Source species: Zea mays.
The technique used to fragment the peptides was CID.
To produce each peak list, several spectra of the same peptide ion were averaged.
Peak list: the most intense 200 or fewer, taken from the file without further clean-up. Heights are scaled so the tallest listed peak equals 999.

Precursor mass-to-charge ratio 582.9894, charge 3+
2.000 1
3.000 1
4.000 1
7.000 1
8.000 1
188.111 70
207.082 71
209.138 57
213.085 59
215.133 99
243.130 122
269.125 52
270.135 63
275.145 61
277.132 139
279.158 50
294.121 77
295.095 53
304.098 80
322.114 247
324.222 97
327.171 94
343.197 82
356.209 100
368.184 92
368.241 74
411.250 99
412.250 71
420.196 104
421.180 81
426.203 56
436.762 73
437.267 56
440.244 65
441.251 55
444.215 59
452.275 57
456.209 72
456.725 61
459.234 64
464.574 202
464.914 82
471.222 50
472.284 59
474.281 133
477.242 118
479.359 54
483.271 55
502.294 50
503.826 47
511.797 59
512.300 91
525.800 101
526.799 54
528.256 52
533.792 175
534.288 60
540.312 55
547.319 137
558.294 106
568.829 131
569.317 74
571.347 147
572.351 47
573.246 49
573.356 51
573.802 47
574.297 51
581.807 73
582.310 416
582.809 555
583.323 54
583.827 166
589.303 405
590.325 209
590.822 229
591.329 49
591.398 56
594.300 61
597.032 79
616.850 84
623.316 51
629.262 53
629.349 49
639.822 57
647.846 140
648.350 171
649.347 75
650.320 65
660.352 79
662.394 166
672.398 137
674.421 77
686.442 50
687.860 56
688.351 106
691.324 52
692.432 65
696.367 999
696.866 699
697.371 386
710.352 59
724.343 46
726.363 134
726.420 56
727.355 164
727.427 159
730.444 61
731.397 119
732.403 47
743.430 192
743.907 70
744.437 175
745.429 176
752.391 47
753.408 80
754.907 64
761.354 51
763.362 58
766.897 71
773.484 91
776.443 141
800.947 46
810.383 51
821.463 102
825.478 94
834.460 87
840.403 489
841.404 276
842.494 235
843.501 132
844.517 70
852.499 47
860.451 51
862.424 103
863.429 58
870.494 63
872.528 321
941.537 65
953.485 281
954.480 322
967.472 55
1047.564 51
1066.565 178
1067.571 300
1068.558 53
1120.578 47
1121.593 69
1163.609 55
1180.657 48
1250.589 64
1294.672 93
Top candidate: ELIPDILLNHDWIR 99%
Chemical formula: C81H127N21O22; Share of listed intensity explained: 38%; Stretches of unproven order: E1-L2, W12-R14
Peak identities: y(11) 2+ 696.37, y(11) 2+ M+1 696.87, y(6) 840.40, y(4) 589.30, y(11) 2+ M+2 697.37, y(7) M+1 954.48, y(7) 953.49, y(6) M+1 841.40, y(9) 2+ M+1 590.82, y(9) 2+ 590.33, y(11) 3+ 464.57, y(8) 1066.57, y(8) 2+ 533.79, y(10) 2+ M+1 648.35, b(7)-H2O 776.44, y(10) 2+ 647.85, y(5) 726.36, y(3) 474.28, b(2) 243.13, y(7) 2+ 477.24, b(3) 356.21, a(2) 215.13, LIP internal 324.22, y(10) 1294.67, y(11) 3+ M+1 464.91, y(12)-H2O 2+ 743.91, y(8) 2+ M+1 534.29, y(11)-NH3 2+ 687.86, y(9) 2+ M+2 591.33, y(13)-NH3 2+ 800.95